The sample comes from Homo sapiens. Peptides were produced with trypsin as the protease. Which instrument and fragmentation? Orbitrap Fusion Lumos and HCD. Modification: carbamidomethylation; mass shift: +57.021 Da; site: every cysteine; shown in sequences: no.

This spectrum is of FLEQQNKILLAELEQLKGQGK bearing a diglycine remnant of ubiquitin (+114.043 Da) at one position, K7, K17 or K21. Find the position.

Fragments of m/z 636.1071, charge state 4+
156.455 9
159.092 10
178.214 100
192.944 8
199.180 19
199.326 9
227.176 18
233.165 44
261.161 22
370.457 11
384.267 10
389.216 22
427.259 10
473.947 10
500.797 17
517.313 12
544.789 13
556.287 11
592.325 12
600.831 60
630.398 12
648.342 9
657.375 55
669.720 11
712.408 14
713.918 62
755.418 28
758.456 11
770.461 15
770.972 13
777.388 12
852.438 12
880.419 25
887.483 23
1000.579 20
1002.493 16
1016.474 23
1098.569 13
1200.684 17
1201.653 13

The ion evidence from y11++ at 600.831, y12++ at 657.375 and y13++ at 713.918 matches a modified K7 and not a modification on K17. Ion evidence (y11++ at 600.831, y12++ at 657.375 and y13++ at 713.918) fits K7, not K21. Modified at K7: FLEQQNK[GG]ILLAELEQLKGQGK.

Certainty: 0.99
Ion assignments:
y4+ 389.22
y5+ 517.31
y6+ 630.40
y7+ 758.46
y8+ 887.48
y9+ 1000.58
y9++ 500.80
y11++ 600.83
y12++ 657.38
y13++ 713.92
y14++ 770.46
b2+ 261.16
b7+ 1002.49
y11-NH3++ 592.33
b8-NH3+ 1098.57
a2+ 233.17
internal-IL-CO 199.18
internal-IL 227.18
internal-LLAE 427.26